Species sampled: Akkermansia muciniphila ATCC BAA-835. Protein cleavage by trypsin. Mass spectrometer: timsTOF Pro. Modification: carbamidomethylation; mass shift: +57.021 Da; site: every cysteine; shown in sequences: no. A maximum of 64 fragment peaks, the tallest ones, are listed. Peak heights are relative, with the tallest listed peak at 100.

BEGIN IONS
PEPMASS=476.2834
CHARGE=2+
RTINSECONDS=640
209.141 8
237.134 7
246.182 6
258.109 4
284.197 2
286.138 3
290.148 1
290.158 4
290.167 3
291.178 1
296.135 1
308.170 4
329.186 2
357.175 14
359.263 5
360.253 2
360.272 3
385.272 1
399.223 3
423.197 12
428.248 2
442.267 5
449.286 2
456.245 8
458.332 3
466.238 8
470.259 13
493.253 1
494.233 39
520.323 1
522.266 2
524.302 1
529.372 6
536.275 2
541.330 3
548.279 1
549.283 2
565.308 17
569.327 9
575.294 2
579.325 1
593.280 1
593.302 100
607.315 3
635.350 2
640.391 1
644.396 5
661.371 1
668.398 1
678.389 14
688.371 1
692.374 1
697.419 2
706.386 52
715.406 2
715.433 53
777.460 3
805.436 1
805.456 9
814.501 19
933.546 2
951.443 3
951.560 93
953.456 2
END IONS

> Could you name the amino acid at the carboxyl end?
K, lysine.

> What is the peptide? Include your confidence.
HVAN[Deamidated]AVLVK (confidence 0.99)

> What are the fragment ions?
209.141 = a2+ | 237.134 = b2+ | 246.182 = y2+ | 258.109 = int. AN[Deamidated]A | 284.197 = int. AVL | 286.138 = int. VAN[Deamidated] | 290.158 = b3-H2O+ | 308.170 = b3+ | 357.175 = int. VAN[Deamidated]A | 359.263 = y3+ | 399.223 = int. N[Deamidated]AVL | 423.197 = b4+ | 458.332 = y4+ | 466.238 = a5+ | 494.233 = b5+ | 529.372 = y5+ | 565.308 = a6+ | 575.294 = b6-H2O+ | 593.302 = b6+ | 644.396 = y6+ | 678.389 = a7+ | 688.371 = b7-H2O+ | 706.386 = b7+ | 715.433 = y7+ | 777.460 = a8+ | 805.456 = b8+ | 814.501 = y8+ | 951.560 = parent+

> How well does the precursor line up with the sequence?
The m/z calculates to 476.2847, so the error is -2.8 ppm.

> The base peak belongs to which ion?
Peak at m/z 593.302, assigned b6+: the first 6 residues (HVANAV), charge 1+.